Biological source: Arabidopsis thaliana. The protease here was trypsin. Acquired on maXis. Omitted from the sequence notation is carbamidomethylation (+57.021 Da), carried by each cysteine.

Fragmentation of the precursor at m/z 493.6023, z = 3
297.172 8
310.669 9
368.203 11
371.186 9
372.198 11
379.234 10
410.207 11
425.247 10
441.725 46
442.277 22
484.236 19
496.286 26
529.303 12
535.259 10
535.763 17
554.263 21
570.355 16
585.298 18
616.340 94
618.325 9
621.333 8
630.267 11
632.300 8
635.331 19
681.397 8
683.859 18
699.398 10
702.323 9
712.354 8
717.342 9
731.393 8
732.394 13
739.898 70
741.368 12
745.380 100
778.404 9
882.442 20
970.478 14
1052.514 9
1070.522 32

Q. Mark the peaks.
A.
442.277 → y_4
616.340 → y_6 +SS
745.380 → y_7 +E
882.442 → y_8 +H
441.725 → y_8++
1070.522 → y_10 +TS
535.763 → y_10++
585.298 → y_11++ +V
425.247 → y_4-NH3
1052.514 → y_10-H2O
739.898 → p++
621.333 → internal-PVVTSH

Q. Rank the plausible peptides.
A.
1. LPVVTSHESSPVAR - 0.99

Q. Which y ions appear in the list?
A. y4, y6, y7, y8, y10 and y11.

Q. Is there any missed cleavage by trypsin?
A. None.

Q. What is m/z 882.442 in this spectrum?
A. The ion observed at m/z 882.442 is y_8. It represents the last 8 residues (HESSPVAR), charge 1+.